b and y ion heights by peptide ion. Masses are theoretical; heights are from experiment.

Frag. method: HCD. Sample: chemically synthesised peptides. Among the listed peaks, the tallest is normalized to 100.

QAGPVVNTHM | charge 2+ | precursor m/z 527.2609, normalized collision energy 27
150.058 12 y_1
200.103 34 b_2
257.124 10 b_3
287.117 23 y_2
388.165 15 y_3
399.202 40 y_7²⁺
427.713 26 y_8²⁺
452.735 12 b_9²⁺
463.232 5 y_9²⁺
502.208 70 y_4
601.276 100 y_5
666.357 3 b_7
700.345 20 y_6
797.397 31 y_7
854.419 75 y_8
925.456 14 y_9

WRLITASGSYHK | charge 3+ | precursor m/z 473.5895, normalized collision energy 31
147.113 86 y_1
267.637 4 y_4²⁺
284.172 35 y_2
296.148 15 y_5²⁺
335.705 14 b_5²⁺
339.664 49 y_6²⁺
343.188 17 b_2
371.224 8 b_6²⁺
375.182 8 y_7²⁺
414.740 6 b_7²⁺
425.706 7 y_8²⁺
443.251 5 b_8²⁺
447.235 16 y_3
456.272 32 b_3
534.267 19 y_4
569.356 54 b_4
591.289 64 y_5
670.404 51 b_5
678.321 100 y_6
741.441 35 b_6
749.358 42 y_7
850.405 21 y_8

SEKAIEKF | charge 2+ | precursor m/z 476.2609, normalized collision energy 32
166.086 100 y_1
217.082 62 b_2
294.181 73 y_2
345.177 21 b_3
368.224 49 y_6²⁺
393.721 5 b_7²⁺
416.214 90 b_4
423.224 36 y_3
529.298 53 b_5
536.308 29 y_4
607.345 73 y_5
658.341 52 b_6
735.440 87 y_6
786.436 17 b_7

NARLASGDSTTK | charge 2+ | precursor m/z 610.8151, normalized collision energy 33
147.113 90 y_1
186.087 10 b_2
248.160 67 y_2
342.188 14 b_3
349.208 14 y_3
436.240 62 y_4
526.310 19 b_5
551.267 5 y_5
608.289 10 y_6
613.342 10 b_6
670.363 10 b_7
695.321 10 y_7
766.358 10 y_8
785.390 100 b_8
872.422 29 b_9
879.442 19 y_9
973.470 43 b_10
1074.517 33 b_11

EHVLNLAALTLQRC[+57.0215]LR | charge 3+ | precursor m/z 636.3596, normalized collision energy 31
175.119 4 y_1
267.109 47 b_2
366.177 24 b_3
479.261 2 b_4
565.827 4 y_9²⁺
601.345 17 y_10²⁺
657.887 17 y_11²⁺
706.388 4 b_6
714.909 51 y_12²⁺
771.451 100 y_13²⁺
777.425 10 b_7
820.985 95 y_14²⁺
848.462 1 b_8

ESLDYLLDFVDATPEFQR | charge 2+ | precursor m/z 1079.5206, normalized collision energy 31
175.119 9 y_1
217.082 5 b_2
303.178 6 y_2
330.166 3 b_3
445.193 14 b_4
450.246 17 y_3
579.289 3 y_4
608.256 16 b_5
676.341 100 y_5
721.340 16 b_6
777.389 36 y_6
834.424 5 b_7
848.426 66 y_7
949.451 5 b_8
963.453 85 y_8
1062.521 55 y_9
1096.520 3 b_9
1209.590 58 y_10
1324.617 87 y_11
1437.701 71 y_12
1550.785 23 y_13
1713.848 4 y_14

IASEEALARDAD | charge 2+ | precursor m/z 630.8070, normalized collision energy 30
134.045 6 y_1
185.128 71 b_2
205.082 5 y_2
272.160 16 b_3
401.203 5 b_4
476.210 23 y_4
528.770 7 b_10²⁺
530.246 13 b_5
547.247 62 y_5
601.283 13 b_6
660.331 49 y_6
731.368 74 y_7
860.411 61 y_8
941.505 5 b_9
989.453 23 y_9
1056.532 3 b_10
1076.485 100 y_10
1147.523 41 y_11

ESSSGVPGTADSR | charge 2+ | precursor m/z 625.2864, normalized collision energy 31
175.119 5 y_1
217.082 2 b_2
262.151 10 y_2
352.172 8 y_7²⁺
448.167 3 b_5
547.236 3 b_6
606.284 4 y_6
703.337 100 y_7
802.405 4 y_8
859.427 6 y_9
946.459 4 y_10
1033.491 3 y_11

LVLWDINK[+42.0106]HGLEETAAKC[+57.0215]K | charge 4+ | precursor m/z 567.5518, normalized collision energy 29
147.113 7 y_1
213.160 56 b_2
307.143 12 y_2
326.244 8 b_3
339.684 3 y_6²⁺
435.238 7 y_3
506.276 9 y_4
509.924 2 y_13³⁺
547.619 6 y_14³⁺
553.779 6 y_10²⁺
577.313 10 y_5
585.961 29 y_15³⁺
622.309 9 y_11²⁺
647.988 35 y_16³⁺
678.360 9 y_6
685.682 30 y_17³⁺
707.361 10 y_12²⁺
764.383 28 y_13²⁺
807.403 8 y_7
820.925 24 y_14²⁺
878.438 100 y_15²⁺
936.445 6 y_8
971.478 27 y_16²⁺
1106.551 7 y_10
1243.610 2 y_11

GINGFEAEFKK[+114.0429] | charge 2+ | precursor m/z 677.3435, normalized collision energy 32
171.113 31 b_2
261.156 39 y_1
285.156 12 b_3
342.177 15 b_4
389.251 72 y_2
489.246 3 b_5
506.759 5 y_7²⁺
535.269 5 y_8²⁺
536.319 78 y_3
592.291 3 y_9²⁺
618.288 1 b_6
665.362 40 y_4
736.399 100 y_5
865.441 80 y_6
1012.510 32 y_7
1069.531 42 y_8
1183.574 19 y_9